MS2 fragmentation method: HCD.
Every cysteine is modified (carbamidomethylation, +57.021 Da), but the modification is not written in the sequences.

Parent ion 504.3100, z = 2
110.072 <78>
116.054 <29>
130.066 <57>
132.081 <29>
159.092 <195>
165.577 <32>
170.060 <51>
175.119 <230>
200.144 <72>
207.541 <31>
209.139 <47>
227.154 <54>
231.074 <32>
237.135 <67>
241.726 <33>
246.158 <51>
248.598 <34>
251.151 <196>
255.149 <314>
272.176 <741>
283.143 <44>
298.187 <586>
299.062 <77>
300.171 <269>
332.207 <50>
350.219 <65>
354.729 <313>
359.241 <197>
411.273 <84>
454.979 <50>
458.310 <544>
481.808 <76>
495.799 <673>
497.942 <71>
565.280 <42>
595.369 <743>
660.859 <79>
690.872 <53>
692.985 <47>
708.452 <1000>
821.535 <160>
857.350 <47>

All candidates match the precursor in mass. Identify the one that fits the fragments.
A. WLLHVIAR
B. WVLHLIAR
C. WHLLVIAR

A, WLLHVIAR. Totals of matched b and y ions: 11 for A, 5 for B and 6 for C.

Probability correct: 99%
Ion assignments:
imm H 110.072
imm W 159.092
y1 175.119
int HV-CO 209.139
int HV 237.135
y2 246.158
int LH 251.151
a2 272.176
y5^2 298.187
b2 300.171
int LHV 350.219
y6^2 354.729
y3 359.241
y7^2 411.273
y4 458.310
precursor-NH3^2 495.799
y5 595.369
y6 708.452
y7 821.535